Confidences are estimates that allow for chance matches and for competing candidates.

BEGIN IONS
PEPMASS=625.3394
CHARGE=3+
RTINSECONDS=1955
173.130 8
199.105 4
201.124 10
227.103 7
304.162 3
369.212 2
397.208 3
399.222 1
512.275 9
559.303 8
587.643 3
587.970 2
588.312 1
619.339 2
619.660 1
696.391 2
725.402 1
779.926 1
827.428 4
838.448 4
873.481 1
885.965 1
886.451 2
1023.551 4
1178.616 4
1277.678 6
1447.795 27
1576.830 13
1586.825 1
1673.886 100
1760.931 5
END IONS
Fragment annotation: y2+ +ER (304.162), y9+ (1178.616), y10+ +V (1277.678), y12+ +GI (1447.795), y13+ +E (1576.830), y14+ +P (1673.886), y15+ +S (1760.931), y15+++ (587.643), b2+ +LS (201.124), b7+ (696.391), y13-H2O++ (779.926), a2+ (173.130), parent-H2O+++ (619.339), parent-NH3+++ (619.660), int. PE (227.103), int. PEGI (397.208), int. EGIV (399.222)
Rank 1: LSPEGIVIYAERIEER (90%)
Mods: none | Chemical formula: C83H136N22O27 | Calculated monoisotopic mass: 1872.9945 Da | Precursor error: +1.0 ppm | Share of listed intensity explained: 81% | Bonds covered: 7 of 15 | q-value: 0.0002 | Precursor neutral mass: 1872.996 Da | Order taken from the database: G5-I6, I8-E14, E15-R16

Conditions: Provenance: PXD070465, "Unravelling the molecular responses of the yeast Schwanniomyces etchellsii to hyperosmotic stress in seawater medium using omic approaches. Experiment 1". Sample details: organism: Schwanniomyces etchellsii; strain: CECT 11406; material: yeast cells. Digestion enzyme: trypsin. Recorded on TripleTOF 6600+.